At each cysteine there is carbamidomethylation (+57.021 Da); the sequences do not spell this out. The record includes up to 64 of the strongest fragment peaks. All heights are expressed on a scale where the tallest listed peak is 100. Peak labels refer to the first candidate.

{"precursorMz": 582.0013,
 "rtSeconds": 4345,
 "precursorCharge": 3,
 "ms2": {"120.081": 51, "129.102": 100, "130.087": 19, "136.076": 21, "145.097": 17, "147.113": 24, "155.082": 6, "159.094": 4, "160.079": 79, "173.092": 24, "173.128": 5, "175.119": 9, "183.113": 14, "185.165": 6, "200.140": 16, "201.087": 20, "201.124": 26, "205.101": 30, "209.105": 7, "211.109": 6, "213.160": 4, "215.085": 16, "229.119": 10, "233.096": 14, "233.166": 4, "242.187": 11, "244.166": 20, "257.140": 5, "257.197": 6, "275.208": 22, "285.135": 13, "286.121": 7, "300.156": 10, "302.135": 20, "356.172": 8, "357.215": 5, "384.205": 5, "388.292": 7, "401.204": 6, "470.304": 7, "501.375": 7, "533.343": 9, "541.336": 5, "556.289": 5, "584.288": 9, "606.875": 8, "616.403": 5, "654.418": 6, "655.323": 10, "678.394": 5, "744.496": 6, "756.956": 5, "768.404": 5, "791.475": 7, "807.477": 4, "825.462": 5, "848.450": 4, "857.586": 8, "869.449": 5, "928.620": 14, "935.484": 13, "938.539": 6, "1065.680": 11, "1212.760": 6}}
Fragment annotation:
- F immonium, 120.081
- y1-H2O, 129.102
- y1-NH3, 130.087
- y1, 147.113
- a2, 205.101
- b2-H2O, 215.085
- b2, 233.096
- y2-H2O, 257.197
- y2, 275.208
- b3-H2O, 286.121
- int. AEV, 300.156
- int. TAE, 302.135
- int. FHA, 356.172
- int. LKD, 357.215
- int. VFH, 384.205
- y3, 388.292
- int. TAEV, 401.204
- y4, 501.375
- y9++, 533.343
- b10-NH3++, 556.289
- y10++, 606.875
- y5, 616.403
- y6, 744.496
- y7, 857.586
- y8, 928.620
- y9, 1065.680
Best hit: MTAEVFHALKDILKK, 0.99
PTMs: none
Precursor error: +3.9 ppm
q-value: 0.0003

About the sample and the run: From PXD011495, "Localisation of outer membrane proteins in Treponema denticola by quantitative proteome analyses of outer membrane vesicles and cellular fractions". Source organism: Treponema denticola ATCC 35405. Sample conditions: strain: ATCC 35405. Enzyme: trypsin. Precursors were fragmented using HCD; instrument: Q Exactive.